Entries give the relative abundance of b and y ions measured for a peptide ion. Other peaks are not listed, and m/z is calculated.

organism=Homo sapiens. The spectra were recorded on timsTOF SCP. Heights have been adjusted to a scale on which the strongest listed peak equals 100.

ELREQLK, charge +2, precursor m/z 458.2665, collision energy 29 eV
260.1969 <14> [y2]
388.2554 <38> [y3]
399.2350 <42> [b3]
517.2980 <26> [y4]
528.2776 <29> [b4]
656.3362 <100> [b5]
673.3992 <63> [y5]
769.4203 <54> [b6]
786.4832 <15> [y6]

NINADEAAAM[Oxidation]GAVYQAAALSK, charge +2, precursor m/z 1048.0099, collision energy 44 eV
413.2143 <77> [b4]
418.2660 <59> [y4]
489.3031 <99> [y5]
528.2413 <41> [b5]
560.3402 <53> [y6]
728.3210 <77> [b7]
799.3581 <79> [b8]
851.4622 <100> [y8]
870.3952 <40> [b9]
950.5306 <58> [y9]
1074.4520 <64> [b11]
1225.6245 <78> [y12]

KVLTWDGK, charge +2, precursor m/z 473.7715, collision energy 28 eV
319.1612 <69> [y3]
341.2547 <77> [b3]
505.2405 <65> [y4]
606.2882 <35> [y5]
719.3723 <96> [y6]
743.4086 <58> [b6]
818.4407 <100> [y7]

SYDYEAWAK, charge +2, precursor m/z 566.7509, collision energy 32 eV
251.1026 <29> [b2]
366.1296 <100> [b3]
404.2292 <91> [y3]
475.2664 <46> [y4]
529.1929 <39> [b4]
604.3090 <41> [y5]
658.2355 <26> [b5]
767.3723 <72> [y6]
882.3992 <83> [y7]
915.3519 <43> [b7]
1045.4625 <27> [y8]

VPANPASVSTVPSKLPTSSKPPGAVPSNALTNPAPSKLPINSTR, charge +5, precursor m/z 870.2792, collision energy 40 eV
363.1987 <73> [y3]
382.2085 <76> [b4]
479.2613 <44> [b5]
550.2984 <95> [b6]
724.9090 <100> [b15^2]
736.3988 <9> [b8]
800.4625 <16> [y7]
823.4308 <34> [b9]
924.4785 <59> [b10]
928.5574 <41> [y8]
975.0388 <59> [b20^2]
1023.5469 <95> [b11]

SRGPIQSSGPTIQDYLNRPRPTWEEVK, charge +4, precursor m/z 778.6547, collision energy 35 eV
244.1404 <57> [b2]
301.1619 <31> [b3]
511.2987 <46> [b5]
639.3573 <52> [b6]
706.3757 <63> [y11^2]
813.4213 <25> [b8]
870.4428 <45> [b9]
965.9921 <100> [y15^2]
1211.6329 <6> [b22^2]
1237.1272 <65> [y21^2]

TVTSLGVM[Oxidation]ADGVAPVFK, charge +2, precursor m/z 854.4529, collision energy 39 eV
294.1812 <54> [y2]
302.1711 <43> [b3]
389.2031 <36> [b4]
490.3024 <100> [y4]
502.2871 <52> [b5]
559.3086 <40> [b6]
561.3395 <45> [y5]
658.3770 <67> [b7]
660.4079 <10> [y6]
717.4294 <34> [y7]
805.4124 <20> [b8]
832.4564 <16> [y8]
876.4495 <20> [b9]
903.4935 <37> [y9]
1050.5288 <22> [y10]
1147.5664 <19> [b12]
1206.6188 <45> [y12]

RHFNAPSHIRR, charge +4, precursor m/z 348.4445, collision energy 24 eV
294.1673 <59> [b2]
334.7012 <93> [y5^2]
383.2275 <93> [y6^2]
405.7039 <7> [b7^2]
418.7461 <100> [y7^2]
441.2357 <53> [b3]
444.3041 <81> [y3]
475.7676 <62> [y8^2]
549.3018 <75> [y9^2]
555.2786 <67> [b4]
626.3157 <49> [b5]
668.3951 <30> [y5]
765.4478 <40> [y6]

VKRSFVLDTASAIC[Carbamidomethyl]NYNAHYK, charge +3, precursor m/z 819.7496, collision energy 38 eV
447.2350 <65> [y3]
455.2143 <72> [y7^2]
535.2296 <100> [y8^2]
591.7717 <87> [y9^2]
627.2902 <96> [y10^2]
1069.4520 <47> [y8]
1204.6685 <47> [b11]

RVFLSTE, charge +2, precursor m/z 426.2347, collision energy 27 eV
403.2452 <52> [b3]
516.3293 <100> [b4]
596.2926 <23> [y5]
603.3613 <61> [b5]
704.4090 <75> [b6]